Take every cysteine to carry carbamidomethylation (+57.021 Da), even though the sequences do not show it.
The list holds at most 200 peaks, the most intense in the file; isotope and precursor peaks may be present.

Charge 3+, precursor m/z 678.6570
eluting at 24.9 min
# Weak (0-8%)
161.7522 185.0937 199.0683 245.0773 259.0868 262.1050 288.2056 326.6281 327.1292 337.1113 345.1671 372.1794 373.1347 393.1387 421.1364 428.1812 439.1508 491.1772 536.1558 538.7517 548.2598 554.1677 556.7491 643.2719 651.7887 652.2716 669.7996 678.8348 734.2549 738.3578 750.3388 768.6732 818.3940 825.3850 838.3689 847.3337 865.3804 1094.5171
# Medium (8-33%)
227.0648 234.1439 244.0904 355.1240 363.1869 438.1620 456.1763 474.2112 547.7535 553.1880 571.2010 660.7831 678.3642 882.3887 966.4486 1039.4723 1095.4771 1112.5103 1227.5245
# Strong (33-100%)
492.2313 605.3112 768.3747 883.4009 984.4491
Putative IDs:
#1 SNIGHQTTAELGSSM[Oxidation]TDLR - very likely
Modified residues: oxidation on M15
Theoretical neutral mass: 2032.9484 Da
Mass error: +0.4 ppm
Matched intensity: 17%
Bond coverage: 5 of 18
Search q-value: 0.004
Species: Drosophila melanogaster
Observed mass: 2032.949 Da
Peak identities: 288.2056 y2, 825.3850 y7, 882.3887 y8, 738.3578 b7, 1039.4723 b10, 605.3112 b12^2, 865.3804 y8-NH3, 492.2313 b5-NH3

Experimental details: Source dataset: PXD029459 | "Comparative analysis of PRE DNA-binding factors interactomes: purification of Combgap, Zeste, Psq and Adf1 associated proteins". The biological material was derived from Drosophila melanogaster. Recorded for this sample: strain: S2 cells; material: nuclear extract; extract: immunoprecipitation eluate. Protein cleavage by trypsin. Instrument = Orbitrap Fusion Lumos.